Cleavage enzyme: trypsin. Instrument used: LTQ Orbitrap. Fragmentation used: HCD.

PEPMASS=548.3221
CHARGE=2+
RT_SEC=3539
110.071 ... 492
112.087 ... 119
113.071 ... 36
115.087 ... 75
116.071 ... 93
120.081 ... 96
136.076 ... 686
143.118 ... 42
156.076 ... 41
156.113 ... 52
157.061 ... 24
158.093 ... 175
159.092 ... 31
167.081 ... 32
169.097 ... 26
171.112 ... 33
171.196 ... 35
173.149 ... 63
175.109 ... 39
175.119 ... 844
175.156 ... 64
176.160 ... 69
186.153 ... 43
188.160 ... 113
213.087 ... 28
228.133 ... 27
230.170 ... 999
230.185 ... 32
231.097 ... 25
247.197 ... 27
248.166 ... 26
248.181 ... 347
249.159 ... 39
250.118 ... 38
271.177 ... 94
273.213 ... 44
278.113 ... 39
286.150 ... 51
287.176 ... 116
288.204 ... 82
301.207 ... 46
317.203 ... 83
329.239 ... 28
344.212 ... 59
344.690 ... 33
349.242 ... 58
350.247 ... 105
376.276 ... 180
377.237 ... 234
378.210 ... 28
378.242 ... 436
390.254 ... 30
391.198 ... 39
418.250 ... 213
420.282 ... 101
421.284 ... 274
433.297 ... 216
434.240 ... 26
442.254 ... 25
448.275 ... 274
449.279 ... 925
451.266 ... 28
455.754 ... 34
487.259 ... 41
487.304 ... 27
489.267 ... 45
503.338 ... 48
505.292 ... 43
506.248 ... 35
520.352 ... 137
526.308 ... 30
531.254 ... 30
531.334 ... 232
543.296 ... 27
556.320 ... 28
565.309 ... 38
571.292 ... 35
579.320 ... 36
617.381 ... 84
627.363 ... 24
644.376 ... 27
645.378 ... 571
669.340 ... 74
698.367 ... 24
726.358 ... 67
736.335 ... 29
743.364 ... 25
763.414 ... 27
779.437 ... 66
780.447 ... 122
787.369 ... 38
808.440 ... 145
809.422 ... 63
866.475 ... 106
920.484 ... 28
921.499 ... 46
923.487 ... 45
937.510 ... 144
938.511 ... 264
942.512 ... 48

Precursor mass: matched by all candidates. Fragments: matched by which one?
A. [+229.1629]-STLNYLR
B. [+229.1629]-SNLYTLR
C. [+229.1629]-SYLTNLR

[+229.1629]-STLNYLR, option A.

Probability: 98%
Fragment ions: 230.170 -> intact tag, 175.119 -> y1, 136.076 -> imm(Y), 645.378 -> b4, 531.334 -> b3, 418.250 -> b2, 158.093 -> y1-NH3, 808.440 -> b5, 780.447 -> a5, 112.087 -> imm(R-NH3), 271.177 -> y2-NH3, 617.381 -> a4, 317.203 -> b1, 288.204 -> y2, 779.437 -> y6, 503.338 -> a3, 391.198 -> int LNY, 565.309 -> y4, 390.254 -> a2, 451.266 -> y3, 434.240 -> y3-NH3, 627.363 -> b4-H2O